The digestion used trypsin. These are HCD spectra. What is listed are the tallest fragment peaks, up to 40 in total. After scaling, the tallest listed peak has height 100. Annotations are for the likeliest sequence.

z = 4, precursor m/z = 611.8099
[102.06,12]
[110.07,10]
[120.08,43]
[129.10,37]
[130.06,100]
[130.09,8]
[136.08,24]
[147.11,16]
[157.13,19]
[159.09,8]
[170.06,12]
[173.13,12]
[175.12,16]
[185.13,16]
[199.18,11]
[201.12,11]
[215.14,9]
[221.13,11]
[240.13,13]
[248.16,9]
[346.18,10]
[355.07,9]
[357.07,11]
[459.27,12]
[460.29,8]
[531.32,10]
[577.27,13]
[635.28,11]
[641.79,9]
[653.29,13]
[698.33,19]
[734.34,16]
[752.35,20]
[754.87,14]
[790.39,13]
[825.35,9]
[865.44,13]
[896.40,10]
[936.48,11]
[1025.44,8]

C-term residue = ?
Lysine [K].

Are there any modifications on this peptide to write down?
Yes. Mods: carbamidomethylation on C19.

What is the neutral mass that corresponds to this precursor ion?
Take the m/z, subtract 1.00728, multiply what remains by 4, and you get 2443.210 Da.

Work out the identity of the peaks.
129.10	y(1)-H2O
752.35	b(7)
698.33	y(12)++
734.34	b(7)-H2O
147.11	y(1)
754.87	y(13)++
653.29	b(6)
865.44	b(8)
790.39	y(14)++
577.27	y(10)++
102.06	a(1)
936.48	b(9)
635.28	b(6)-H2O
896.40	y(8)
110.07	imm H
641.79	y(11)++
825.35	y(7)
248.16	y(2)
130.09	y(1)-NH3
1025.44	y(9)

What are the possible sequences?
{"EGHVETVLALLEKEASQAC[+57.0215]MTK": 0.99}

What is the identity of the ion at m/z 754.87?
For m/z 754.87, the assignment is y(13)++: the last 13 residues (LLEKEASQACMTK), charge 2+.

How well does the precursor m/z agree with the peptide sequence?
Error in ppm: +0.7 (calculated m/z 611.8095).

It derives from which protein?
Ankyrin-1 (ANK1, P16157), residues 513 to 534.